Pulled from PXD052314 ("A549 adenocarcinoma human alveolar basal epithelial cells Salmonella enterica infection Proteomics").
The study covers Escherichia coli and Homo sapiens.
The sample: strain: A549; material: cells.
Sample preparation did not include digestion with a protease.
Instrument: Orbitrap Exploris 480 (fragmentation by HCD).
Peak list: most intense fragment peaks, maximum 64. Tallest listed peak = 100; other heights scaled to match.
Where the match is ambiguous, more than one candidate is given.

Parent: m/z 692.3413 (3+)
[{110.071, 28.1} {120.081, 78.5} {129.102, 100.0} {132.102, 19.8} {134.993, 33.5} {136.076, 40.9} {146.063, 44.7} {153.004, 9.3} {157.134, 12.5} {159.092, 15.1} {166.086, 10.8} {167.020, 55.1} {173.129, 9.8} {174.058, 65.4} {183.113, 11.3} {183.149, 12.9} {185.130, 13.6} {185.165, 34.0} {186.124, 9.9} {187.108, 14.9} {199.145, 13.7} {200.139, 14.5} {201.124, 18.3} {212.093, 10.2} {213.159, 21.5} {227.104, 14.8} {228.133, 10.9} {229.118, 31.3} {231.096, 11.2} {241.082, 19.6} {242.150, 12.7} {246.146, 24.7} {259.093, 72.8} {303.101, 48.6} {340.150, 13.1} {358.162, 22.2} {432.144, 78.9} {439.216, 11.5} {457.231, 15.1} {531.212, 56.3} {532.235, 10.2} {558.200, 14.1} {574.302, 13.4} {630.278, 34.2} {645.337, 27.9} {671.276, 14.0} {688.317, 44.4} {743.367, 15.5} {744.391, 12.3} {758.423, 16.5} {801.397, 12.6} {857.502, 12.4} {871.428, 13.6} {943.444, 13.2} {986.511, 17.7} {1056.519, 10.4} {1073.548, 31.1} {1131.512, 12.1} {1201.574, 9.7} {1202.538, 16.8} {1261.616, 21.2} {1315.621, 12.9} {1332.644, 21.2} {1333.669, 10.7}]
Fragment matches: 132.102 is y1+, 146.063 is a1+, 157.134 is IA-CO internal, 174.058 is b1+, 185.130 is IA internal, 185.165 is VI-CO internal, 186.124 is GK internal, 199.145 is VV internal, 213.159 is VI internal, 227.104 is PE internal, 228.133 is y2-H2O+, 229.118 is y2-NH3+, 231.096 is EE-CO internal, 241.082 is EE-H2O internal, 242.150 is IAG internal, 246.146 is y2+, 259.093 is EE internal, 303.101 is b2+, 358.162 is y3-NH3+, 432.144 is b3+, 457.231 is EEVV internal, 531.212 is b4+, 630.278 is b5+, 688.317 is y6+, 743.367 is b6+, 801.397 is y7+, 871.428 is b8+, 986.511 is y9+, 1056.519 is y10-NH3+, 1073.548 is y10+, 1261.616 is y12+, 1315.621 is y13-NH3+, 1332.644 is y13+
Match: [Acetyl]-MEEVVIAGMSGKLPESENL, 99%
Molecular formula: C88H147N21O32S2
Calculated mass: 2073.9962 Da
Precursor error: +2.8 ppm
Cleavages seen: 14 of 18
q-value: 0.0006
Organism: Homo sapiens
Precursor neutral mass: 2074.002 Da
Residues whose order the peaks leave open: G11-K12, P14-E17